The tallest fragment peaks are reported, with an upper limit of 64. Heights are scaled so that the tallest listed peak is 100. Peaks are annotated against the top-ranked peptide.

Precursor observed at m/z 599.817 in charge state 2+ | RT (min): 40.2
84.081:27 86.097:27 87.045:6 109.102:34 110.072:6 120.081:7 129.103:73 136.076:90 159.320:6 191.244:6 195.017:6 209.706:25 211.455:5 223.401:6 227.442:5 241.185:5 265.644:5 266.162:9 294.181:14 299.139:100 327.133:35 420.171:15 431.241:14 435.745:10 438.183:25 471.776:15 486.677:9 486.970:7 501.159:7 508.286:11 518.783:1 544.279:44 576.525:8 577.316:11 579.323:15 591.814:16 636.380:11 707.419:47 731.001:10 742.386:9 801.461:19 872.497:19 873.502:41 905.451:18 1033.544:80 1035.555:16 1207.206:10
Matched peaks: y2 (294.181), y3 (431.241), y6 (801.461), y7 (872.497), y8 (1035.555), b2 (327.133), b7 (905.451), b8 (1033.544), a2 (299.139), int(HK) (266.162), int(KEIH) (508.286), imm(K-17) (84.081), imm(L/I) (86.097), imm(H) (110.072), imm(F) (120.081), imm(Y) (136.076)
ID: YYAKEIHKF 99%
Modifications: none
Formula: C59H83N13O14
Bond coverage: 6 of 8
Protein match: Transforming growth factor beta-3 proprotein (TGFB3, P10600)
Observed mass: 1197.619 Da

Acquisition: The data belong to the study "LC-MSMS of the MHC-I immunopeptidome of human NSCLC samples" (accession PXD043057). Sample species: Homo sapiens. Conditions of this sample: material: lung tumor tissue; clinical group: non-small cell lung carcinoma; extract: MHC class I immunoprecipitation (W6/32), eluted peptides. Take into account that no protease digestion was applied to these peptides. The mass spectrometer was orbitrap.